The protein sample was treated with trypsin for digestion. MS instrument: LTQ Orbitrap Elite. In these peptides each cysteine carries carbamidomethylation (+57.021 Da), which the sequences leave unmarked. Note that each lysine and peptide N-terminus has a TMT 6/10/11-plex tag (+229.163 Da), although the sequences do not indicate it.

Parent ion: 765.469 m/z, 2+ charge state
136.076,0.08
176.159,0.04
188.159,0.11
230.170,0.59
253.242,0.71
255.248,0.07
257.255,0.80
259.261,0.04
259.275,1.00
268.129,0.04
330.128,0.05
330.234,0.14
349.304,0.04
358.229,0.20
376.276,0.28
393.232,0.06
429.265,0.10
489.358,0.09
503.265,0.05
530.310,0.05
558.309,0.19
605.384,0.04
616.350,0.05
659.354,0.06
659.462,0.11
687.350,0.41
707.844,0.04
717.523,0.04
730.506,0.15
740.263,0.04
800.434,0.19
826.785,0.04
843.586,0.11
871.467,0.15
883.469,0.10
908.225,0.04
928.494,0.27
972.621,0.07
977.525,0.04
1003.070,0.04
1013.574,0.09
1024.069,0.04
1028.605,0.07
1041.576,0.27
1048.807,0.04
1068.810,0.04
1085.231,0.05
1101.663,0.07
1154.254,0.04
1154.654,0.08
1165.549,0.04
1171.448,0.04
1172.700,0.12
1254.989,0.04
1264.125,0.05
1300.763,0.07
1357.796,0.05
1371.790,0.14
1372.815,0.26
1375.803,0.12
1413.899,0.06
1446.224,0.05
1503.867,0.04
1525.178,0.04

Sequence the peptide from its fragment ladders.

Precursor at m/z 765.469 and 2+, hence neutral mass 1528.923 Da.

y ions: C-terminus first, starting mass water plus a proton (19.018):
y1 376.276: +357.258 = K(+229.16)
y2 489.358: +113.082 = L/I
y4 659.462: +170.104 = possibly A + V, or G + L/I (order not shown)
y5 730.506: +71.044 = A
y6 843.586: +113.080 = L/I
y7 972.621: +129.035 = E
y8 1101.663: +129.042 = E
y9 1172.700: +71.037 = A
How far from the last y ion to MH+? 357.23 = Q with the terminal +229.16

We read the b series from the N-terminus, starting from a proton (1.007):
b1 358.229: +357.222 = Q with the terminal +229.16
b2 429.265: +71.036 = A
b3 558.309: +129.044 = E
b4 687.350: +129.041 = E
b5 800.434: +113.084 = L/I
b6 871.467: +71.033 = A
b7 928.494: +57.027 = G
b8 1041.576: +113.082 = L/I
b9 1154.654: +113.078 = L/I
Last b ion to MH+ minus water: 357.27 = K(+229.16)

Peptide matched to the spectrum: QAEELAGLIK, computed mass 1528.923 Da. The mass differences alone cannot distinguish L from I.

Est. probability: 0.99
Assigned peaks:
tag ion	230.17
int(AEE)	330.13
a1	330.23
b1	358.23
y1	376.28
b2	429.27
y2	489.36
a3	530.31
b3	558.31
a4	659.35
y4	659.46
b4	687.35
y5	730.51
b5	800.43
y6	843.59
b6	871.47
b7	928.49
y7	972.62
a8	1013.57
b8	1041.58
y8	1101.66
b9	1154.65
y9	1172.70